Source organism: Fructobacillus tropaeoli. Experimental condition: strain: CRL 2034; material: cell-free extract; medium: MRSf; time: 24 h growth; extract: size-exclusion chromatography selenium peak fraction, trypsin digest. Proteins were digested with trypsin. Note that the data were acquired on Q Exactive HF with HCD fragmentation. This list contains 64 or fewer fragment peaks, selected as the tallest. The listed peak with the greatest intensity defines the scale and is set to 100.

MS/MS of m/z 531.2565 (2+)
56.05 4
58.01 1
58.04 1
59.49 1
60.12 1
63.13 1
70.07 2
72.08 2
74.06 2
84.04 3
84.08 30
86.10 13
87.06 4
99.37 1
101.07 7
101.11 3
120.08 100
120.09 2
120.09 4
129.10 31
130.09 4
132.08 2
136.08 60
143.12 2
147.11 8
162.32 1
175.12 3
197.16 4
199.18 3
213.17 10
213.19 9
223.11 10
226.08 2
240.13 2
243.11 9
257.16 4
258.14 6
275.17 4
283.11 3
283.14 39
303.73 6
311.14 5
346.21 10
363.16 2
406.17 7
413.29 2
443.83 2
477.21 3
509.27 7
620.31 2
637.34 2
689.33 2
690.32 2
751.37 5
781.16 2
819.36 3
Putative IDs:
* FYNQYAQK: 0.99
Molecular formula: C50H68N12O14
Calculated mass: 1060.4978 Da
Share of listed intensity explained: 77%
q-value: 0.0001
Observed mass: 1060.498 Da
Fragment matches: 84.04 [imm Q-NH3] | 84.08 [imm K-NH3] | 87.06 [imm N] | 101.07 [imm Q] | 101.11 [imm K] | 120.08 [imm F] | 129.10 [y1-H2O] | 130.09 [y1-NH3] | 136.08 [imm Y] | 147.11 [y1] | 243.11 [internal-NQ] | 257.16 [y2-H2O] | 258.14 [y2-NH3] | 275.17 [y2] | 283.14 [a2] | 311.14 [b2] | 346.21 [y3] | 406.17 [internal-YNQ] | 477.21 [internal-NQYA] | 509.27 [y4] | 620.31 [y5-NH3] | 637.34 [y5] | 751.37 [y6]